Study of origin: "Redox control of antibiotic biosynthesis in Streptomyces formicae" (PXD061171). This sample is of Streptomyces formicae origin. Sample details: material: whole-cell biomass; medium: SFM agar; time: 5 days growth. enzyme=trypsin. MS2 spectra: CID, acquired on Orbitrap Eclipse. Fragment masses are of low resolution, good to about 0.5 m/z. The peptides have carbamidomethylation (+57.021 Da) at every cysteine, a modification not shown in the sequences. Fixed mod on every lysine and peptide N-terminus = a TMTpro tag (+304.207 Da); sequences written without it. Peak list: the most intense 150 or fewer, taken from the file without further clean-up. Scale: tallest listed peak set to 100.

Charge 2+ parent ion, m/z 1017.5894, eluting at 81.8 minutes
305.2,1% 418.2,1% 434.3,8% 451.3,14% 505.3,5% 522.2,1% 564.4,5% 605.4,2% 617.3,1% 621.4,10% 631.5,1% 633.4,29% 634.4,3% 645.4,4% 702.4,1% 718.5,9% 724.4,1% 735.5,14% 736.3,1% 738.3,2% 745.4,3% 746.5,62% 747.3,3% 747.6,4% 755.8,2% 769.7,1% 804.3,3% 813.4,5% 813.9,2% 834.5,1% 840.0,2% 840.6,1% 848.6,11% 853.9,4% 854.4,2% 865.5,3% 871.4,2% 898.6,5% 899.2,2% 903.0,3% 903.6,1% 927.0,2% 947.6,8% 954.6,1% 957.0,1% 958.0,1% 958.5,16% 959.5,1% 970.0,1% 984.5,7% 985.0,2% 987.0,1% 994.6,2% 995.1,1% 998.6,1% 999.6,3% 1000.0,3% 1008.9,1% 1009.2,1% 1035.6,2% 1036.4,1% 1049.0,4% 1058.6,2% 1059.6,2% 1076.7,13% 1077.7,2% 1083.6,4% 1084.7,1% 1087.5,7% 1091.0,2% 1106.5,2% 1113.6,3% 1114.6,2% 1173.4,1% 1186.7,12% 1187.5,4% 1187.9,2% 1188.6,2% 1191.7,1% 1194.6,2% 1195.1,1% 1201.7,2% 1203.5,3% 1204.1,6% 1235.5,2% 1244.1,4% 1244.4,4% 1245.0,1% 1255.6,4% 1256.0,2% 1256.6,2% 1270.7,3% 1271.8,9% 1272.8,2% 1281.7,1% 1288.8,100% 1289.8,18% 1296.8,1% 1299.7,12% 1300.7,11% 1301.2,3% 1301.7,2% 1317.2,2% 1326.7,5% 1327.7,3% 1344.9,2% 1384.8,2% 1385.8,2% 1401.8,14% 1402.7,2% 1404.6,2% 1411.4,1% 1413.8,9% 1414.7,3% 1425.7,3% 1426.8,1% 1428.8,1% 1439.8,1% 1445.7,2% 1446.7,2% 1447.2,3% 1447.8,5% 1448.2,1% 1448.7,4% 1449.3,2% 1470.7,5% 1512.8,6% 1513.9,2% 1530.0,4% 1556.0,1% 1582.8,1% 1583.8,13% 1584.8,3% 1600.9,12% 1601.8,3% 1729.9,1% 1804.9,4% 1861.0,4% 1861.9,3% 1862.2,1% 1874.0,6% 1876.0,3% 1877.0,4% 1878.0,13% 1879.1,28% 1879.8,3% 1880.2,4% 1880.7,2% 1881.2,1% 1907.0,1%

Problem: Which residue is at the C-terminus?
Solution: Lysine, written K.

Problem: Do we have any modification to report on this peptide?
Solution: None.

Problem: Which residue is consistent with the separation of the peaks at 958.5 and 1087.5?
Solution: They sit 129.0 apart, and that matches glutamate (E) (residue mass 129.0).

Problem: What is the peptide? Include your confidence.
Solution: EAQIPDEVINGLK
Posterior probability: 99%

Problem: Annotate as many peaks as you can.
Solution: 451.3 is y1; 505.3 is b2; 564.4 is y2; 621.4 is y3; 633.4 is b3; 634.4 is b3 iso1; 718.5 is a4 or y4-NH3; 735.5 is y4; 736.3 is y4 iso1; 746.5 is b4; 747.3 is b4 iso1; 848.6 is y5; 947.6 is y6; 958.5 is b6; 959.5 is b6 iso1; 1076.7 is y7; 1077.7 is y7 iso1; 1087.5 is b7; 1186.7 is b8; 1187.5 is b8 iso1; 1270.7 is y9-H2O; 1271.8 is y9-NH3 or a9; 1288.8 is y9; 1289.8 is y9 iso1; 1299.7 is b9; 1300.7 is b9 iso1; 1401.8 is y10; 1402.7 is y10 iso1; 1413.8 is b10; 1414.7 is b10 iso1; 1470.7 is b11; 1512.8 is y11-NH3; 1513.9 is y11-NH3 iso1; 1530.0 is y11; 1583.8 is b12; 1584.8 is b12 iso1; 1600.9 is y12; 1601.8 is y12 iso1

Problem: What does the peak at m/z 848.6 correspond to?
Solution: m/z 848.6 is due to y5, that is, the last 5 residues (INGLK), charge 1+.

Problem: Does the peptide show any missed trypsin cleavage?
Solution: None were missed.

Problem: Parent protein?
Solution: Butyryl-CoA dehydrogenase (KY5_5837, A0A291QHD7), residues 87 to 99.

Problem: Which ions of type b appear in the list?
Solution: b2, b3, b4, b6, b7, b8, b9, b10, b11 and b12.